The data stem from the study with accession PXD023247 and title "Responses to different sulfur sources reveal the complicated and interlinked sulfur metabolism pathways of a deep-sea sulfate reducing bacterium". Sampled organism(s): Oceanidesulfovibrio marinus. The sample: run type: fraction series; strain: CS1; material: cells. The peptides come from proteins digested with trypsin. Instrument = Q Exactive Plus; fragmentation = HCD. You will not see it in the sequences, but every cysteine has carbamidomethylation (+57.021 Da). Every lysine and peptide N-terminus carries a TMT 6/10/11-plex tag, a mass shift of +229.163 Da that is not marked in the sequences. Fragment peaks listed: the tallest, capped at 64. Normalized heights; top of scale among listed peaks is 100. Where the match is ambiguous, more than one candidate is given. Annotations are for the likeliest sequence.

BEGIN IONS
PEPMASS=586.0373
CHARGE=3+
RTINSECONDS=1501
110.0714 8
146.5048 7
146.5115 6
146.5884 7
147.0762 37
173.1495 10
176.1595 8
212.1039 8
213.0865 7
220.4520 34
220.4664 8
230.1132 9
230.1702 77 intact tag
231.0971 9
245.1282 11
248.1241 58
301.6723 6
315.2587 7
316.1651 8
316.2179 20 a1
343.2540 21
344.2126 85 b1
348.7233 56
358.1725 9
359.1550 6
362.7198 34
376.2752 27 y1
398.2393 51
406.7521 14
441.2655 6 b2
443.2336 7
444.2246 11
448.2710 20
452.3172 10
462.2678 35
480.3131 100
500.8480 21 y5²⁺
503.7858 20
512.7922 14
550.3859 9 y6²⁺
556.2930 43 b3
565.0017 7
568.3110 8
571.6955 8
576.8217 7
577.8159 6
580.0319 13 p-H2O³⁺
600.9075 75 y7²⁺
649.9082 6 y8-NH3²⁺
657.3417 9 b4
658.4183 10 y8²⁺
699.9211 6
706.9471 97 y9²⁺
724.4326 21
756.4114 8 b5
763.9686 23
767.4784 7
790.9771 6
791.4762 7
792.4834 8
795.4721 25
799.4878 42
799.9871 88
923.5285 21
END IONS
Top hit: NPDTVGKPLK
Confidence: 99%
PTMs: only the fixed ones; Formula: C71[13C]12H141N16[15N]3O21; Monoisotopic mass: 1755.0863 Da; Mass error: +2.1 ppm; Matched intensity: 35%; Bond coverage: 6 of 9; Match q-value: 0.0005